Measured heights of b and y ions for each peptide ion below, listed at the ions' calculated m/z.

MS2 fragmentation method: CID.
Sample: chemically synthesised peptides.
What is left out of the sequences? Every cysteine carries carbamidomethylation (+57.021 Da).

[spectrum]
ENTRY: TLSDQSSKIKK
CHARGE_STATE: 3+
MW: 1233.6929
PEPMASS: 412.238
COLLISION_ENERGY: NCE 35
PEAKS
215.1390=100 "b2+"
388.2918=30 "y3+"
467.2718=10 "y8++"
510.7878=999 "y9++"
516.3868=30 "y4+"
567.3299=30 "y10++"

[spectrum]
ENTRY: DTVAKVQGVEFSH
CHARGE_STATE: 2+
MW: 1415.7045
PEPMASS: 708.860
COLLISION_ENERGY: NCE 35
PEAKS
217.0819=26 "b2+"
243.1088=128 "y2+"
316.1503=128 "b3+"
338.1585=13 "y6++"
371.7083=51 "b7++"
387.1874=333 "b4+"
390.1772=218 "y3+"
400.2191=38 "b8++"
402.1878=13 "y7++"
449.7533=26 "b9++"
514.2745=141 "b10++"
515.2824=256 "b5+"
515.7695=192 "y9++"
519.2198=730 "y4+"
551.2880=435 "y10++"
587.8088=102 "b11++"
600.8222=487 "y11++"
614.3508=615 "b6+"
618.2882=295 "y5+"
631.3248=230 "b12++"
651.3461=999 "y12++"
675.3097=871 "y6+"
742.4094=256 "b7+"
799.4308=77 "b8+"
803.3682=243 "y7+"
898.4993=320 "b9+"
902.4366=960 "y8+"
1027.5419=230 "b10+"
1030.5316=410 "y9+"
1101.5687=307 "y10+"
1174.6102=218 "b11+"
1200.6372=26 "y11+"
1261.6423=487 "b12+"

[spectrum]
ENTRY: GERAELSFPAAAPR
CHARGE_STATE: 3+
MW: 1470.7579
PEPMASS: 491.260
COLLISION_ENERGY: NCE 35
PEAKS
272.1717=20 "y2+"
291.6715=999 "y6++"
343.2088=60 "y3+"
365.2057=130 "y7++"
372.1878=10 "b7++"
414.2459=160 "y4+"
445.7220=460 "b8++"
485.2831=160 "y5+"
529.7851=70 "y10++"
565.3036=70 "y11++"
582.3358=440 "y6+"
600.8040=20 "b12++"
656.3362=10 "b6+"
743.3682=70 "b7+"
890.4366=380 "b8+"

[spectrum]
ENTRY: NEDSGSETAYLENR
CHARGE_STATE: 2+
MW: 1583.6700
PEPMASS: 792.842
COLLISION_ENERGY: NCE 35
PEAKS
244.0928=60 "b2+"
289.1619=190 "y2+"
359.1198=60 "b3+"
418.2045=370 "y3+"
446.1518=110 "b4+"
498.2433=10 "y8++"
503.1732=50 "b5+"
531.2885=769 "y4+"
541.7593=130 "y9++"
570.2700=20 "y10++"
590.2053=80 "b6+"
613.7860=20 "y11++"
671.2995=130 "y12++"
694.3519=999 "y5+"
719.2479=180 "b7+"
735.8208=150 "y13++"
765.3890=529 "y6+"
820.2955=110 "b8+"
866.4366=609 "y7+"
891.3326=240 "b9+"
995.4792=260 "y8+"
1054.3960=330 "b10+"
1082.5112=240 "y9+"
1139.5327=430 "y10+"
1167.4800=230 "b11+"
1226.5648=280 "y11+"
1296.5226=110 "b12+"
1341.5917=430 "y12+"
1410.5656=40 "b13+"

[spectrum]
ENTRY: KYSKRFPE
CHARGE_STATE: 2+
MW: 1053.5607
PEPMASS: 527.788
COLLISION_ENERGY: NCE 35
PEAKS
245.1132=164 "y2+"
254.1499=54 "b4++"
274.6450=54 "y4++"
292.1656=54 "b2+"
379.1976=36 "b3+"
382.2085=36 "y6++"
392.1816=73 "y3+"
405.7347=18 "b6++"
454.2610=254 "b7++"
463.7402=999 "y7++"
507.2926=91 "b4+"
548.2827=145 "y4+"
663.3937=91 "b5+"
676.3777=127 "y5+"
763.4097=908 "y6+"
810.4621=127 "b6+"
926.4730=563 "y7+"

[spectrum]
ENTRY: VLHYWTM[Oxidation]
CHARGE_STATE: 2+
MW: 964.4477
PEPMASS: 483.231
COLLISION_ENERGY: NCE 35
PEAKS
166.0532=759 "y1+"
213.1598=50 "b2+"
257.1446=80 "b4++"
267.1009=480 "y2+"
350.2187=200 "b3+"
377.1549=20 "y5++"
400.7081=130 "b6++"
433.6969=80 "y6++"
453.1802=140 "y3+"
513.2820=150 "b4+"
616.2436=120 "y4+"
699.3613=569 "b5+"
753.3025=100 "y5+"
800.4090=999 "b6+"
866.3865=20 "y6+"

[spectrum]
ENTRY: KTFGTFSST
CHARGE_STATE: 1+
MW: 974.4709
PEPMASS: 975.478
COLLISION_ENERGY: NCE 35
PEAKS
377.2183=40 "b3+"
434.2398=70 "b4+"
441.1980=40 "y4+"
535.2875=170 "b5+"
542.2457=30 "y5+"
599.2672=70 "y6+"
682.3559=669 "b6+"
746.3356=360 "y7+"
769.3879=659 "b7+"
847.3832=440 "y8+"
856.4199=999 "b8+"

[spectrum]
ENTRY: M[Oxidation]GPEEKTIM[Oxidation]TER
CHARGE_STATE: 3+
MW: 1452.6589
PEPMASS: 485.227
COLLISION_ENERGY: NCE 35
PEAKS
175.1190=30 "y1+"
205.0641=80 "b2+"
276.6259=30 "y4++"
304.1616=20 "y2+"
333.1680=40 "y5++"
383.6918=30 "y6++"
395.1760=20 "b7++"
405.2092=130 "y3+"
431.1595=50 "b4+"
447.7393=90 "y7++"
451.7180=110 "b8++"
512.2606=190 "y8++"
525.2357=20 "b9++"
552.2446=380 "y4+"
560.2021=30 "b5+"
576.7819=90 "y9++"
625.3083=999 "y10++"
653.8190=390 "y11++"
665.3287=30 "y5+"
688.2971=50 "b6+"
766.3763=30 "y6+"
789.3447=50 "b7+"
902.4288=20 "b8+"